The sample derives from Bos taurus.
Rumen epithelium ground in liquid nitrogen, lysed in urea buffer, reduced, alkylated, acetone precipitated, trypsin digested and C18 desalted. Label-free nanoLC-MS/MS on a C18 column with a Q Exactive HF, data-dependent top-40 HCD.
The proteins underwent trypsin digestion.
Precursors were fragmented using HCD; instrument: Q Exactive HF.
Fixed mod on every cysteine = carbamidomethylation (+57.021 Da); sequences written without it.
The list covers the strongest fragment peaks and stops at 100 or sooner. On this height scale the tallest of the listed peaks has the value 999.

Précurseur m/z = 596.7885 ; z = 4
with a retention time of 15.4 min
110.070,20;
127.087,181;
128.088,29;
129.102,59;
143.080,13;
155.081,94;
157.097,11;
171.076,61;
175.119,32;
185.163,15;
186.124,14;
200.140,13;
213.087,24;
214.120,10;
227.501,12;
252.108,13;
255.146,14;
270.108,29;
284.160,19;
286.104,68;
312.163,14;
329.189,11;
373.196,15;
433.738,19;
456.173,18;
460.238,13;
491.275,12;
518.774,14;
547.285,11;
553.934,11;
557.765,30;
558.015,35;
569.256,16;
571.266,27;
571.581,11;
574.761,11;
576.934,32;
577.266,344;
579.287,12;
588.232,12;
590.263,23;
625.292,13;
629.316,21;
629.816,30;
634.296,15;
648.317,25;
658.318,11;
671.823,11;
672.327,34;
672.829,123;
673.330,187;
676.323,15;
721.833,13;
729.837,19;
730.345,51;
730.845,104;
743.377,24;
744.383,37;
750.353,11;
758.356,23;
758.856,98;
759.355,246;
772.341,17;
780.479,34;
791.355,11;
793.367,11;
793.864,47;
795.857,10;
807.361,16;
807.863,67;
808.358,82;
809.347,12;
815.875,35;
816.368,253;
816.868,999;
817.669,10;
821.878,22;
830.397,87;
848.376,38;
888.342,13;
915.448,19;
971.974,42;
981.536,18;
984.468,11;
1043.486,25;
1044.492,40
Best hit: GVP(+15.99)GDP(+15.99)GLP(+15.99)GRP(+15.99)GTTIGDEDEKR
How sure: doubtful
Not ruled out: nothing close
Peak identities: 830.397: y15++, 129.102: a2, 971.974: y18++, 1044.492: y9-H2O, 848.376: y7, 558.015: y21++++ isotope, 175.119: y1, 557.765: y21++++, 648.317: y18+++, 821.878: y15-NH3++, 915.448: y17++, 676.323: y5, 157.097: b2, 553.934: y15+++, 547.285: y4, 658.318: y5-H2O, 791.355: y6